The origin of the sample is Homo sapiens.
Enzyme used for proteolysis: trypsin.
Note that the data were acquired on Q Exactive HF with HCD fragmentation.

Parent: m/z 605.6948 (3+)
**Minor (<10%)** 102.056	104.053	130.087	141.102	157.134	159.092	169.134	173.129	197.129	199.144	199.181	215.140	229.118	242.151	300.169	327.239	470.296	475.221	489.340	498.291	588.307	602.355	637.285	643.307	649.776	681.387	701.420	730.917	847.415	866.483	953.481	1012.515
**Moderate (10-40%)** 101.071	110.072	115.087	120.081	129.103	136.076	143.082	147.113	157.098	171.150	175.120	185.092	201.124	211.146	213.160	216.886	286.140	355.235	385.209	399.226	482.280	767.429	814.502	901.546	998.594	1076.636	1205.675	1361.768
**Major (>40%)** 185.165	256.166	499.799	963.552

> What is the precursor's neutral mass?
The m/z less the proton mass (1.00728), all multiplied by 3, is 1814.063 Da.

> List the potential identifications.
AAIVVGVELPVYDITKK [confident, 99%]

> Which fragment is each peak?
147.11: y1
489.34: y4
767.43: y6
963.55: y8
482.28: y8++
1076.64: y9
1205.68: y10
1361.77: y12
681.39: y12++
730.92: y13++
143.08: b2
256.17: b3
355.24: b4
129.10: y1-H2O
130.09: y1-NH3
115.09: a2
327.24: a4
286.14: int. GVE
385.21: int. VGVE
399.23: int. GVEL
475.22: int. PVYD
588.31: int. PVYDI
102.06: imm(E)
136.08: imm(Y)
Probably co-isolated: VLPSIVNEVLK, charge 2, m/z 605.87; its peaks: b2 213.16, y5 602.36, y6 701.42, y7 814.50, y9 998.59